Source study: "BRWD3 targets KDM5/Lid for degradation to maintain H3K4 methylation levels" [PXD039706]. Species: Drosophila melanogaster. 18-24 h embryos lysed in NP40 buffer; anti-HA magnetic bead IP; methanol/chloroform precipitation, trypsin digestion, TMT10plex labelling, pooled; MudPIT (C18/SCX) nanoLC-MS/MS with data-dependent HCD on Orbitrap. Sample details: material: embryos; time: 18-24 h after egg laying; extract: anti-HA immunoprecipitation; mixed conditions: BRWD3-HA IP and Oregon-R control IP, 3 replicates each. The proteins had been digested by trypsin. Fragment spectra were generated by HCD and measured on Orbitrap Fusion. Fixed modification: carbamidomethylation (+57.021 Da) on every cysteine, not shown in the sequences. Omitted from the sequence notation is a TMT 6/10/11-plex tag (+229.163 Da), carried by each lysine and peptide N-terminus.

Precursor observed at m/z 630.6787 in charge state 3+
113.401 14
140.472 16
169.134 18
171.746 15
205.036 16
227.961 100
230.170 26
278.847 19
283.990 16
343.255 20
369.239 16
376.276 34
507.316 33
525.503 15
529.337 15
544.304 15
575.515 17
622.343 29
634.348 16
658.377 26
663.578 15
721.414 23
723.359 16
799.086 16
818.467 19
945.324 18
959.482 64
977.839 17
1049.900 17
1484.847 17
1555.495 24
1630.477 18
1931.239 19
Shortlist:
  IWEWDIPVDMK	very strong
Modified residues: only the fixed ones
Calculated monoisotopic mass: 1889.0163 Da
Precursor mass error: -1.1 ppm
Source protein: Pre-mRNA-processing factor 17 (CDC40, Q9VD52)
Location: 441-451
Protein's organism: Drosophila melanogaster
Observed mass: 1889.014 Da
Annotated peaks: 230.170 (whole tag); 343.255 (b1); 376.276 (y1); 507.316 (y2); 529.337 (b2); 622.343 (y3); 658.377 (b3); 721.414 (y4); 818.467 (y5); 959.482 (b5)